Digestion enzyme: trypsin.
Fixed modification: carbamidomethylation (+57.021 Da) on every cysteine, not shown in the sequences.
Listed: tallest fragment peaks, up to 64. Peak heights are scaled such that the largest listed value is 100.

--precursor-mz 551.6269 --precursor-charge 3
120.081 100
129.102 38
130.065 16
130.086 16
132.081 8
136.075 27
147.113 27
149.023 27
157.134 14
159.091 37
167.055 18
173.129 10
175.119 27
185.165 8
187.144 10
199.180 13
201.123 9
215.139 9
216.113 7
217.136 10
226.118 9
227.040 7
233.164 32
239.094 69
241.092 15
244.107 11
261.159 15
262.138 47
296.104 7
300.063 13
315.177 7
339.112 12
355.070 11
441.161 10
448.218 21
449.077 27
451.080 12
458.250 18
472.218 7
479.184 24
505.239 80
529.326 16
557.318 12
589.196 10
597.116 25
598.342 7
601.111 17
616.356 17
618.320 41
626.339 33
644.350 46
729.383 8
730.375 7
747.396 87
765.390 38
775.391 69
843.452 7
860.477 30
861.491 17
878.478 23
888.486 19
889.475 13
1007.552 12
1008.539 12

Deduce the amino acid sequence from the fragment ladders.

Precursor (3+) at m/z 551.6269: neutral mass 1651.859 Da.

y-ion ladder, read starting at the C-terminus, from H2O plus a proton (19.018):
y1 147.113: +128.095 = K
y2 262.138: +115.025 = D
y3 448.218: +186.080 = W
y4 505.239: +57.021 = G
y5 618.320: +113.081 = L/I
y6 765.390: +147.070 = F
y7 878.478: +113.088 = L/I
Subtracting the last y ion from MH+: 774.39 = an unassigned stretch

In the b series, reading runs from the N-terminus and begins at a proton (1.007):
b? 458.250: +457.243 = an unassigned stretch
b? 557.318: +99.068 = V
b? 644.350: +87.032 = S
b? 775.391: +131.041 = M

Together the steps give {457.243}VSMLFLGWDK, with each open stretch written as its mass. Mass does not tell L from I, so L stands for either.

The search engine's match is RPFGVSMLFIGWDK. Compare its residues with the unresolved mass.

Gap 457.243 -> RPFG (457.244)
Total: 1651.854 Da calculated, 1651.859 Da from the precursor.

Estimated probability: 99%
Annotation: 120.081 imm. F, 129.102 y1-H2O, 130.086 y1-NH3, 147.113 y1, 159.091 imm. W, 216.113 int GW-CO, 233.164 int LF-CO, 244.107 int GW, 261.159 int LF, 262.138 y2, 448.218 y3, 458.250 b4, 472.218 int IGWD, 505.239 y4, 529.326 a5, 557.318 b5, 616.356 a6, 618.320 y5, 626.339 b6-H2O, 644.350 b6, 747.396 a7, 765.390 y6, 775.391 b7, 878.478 y7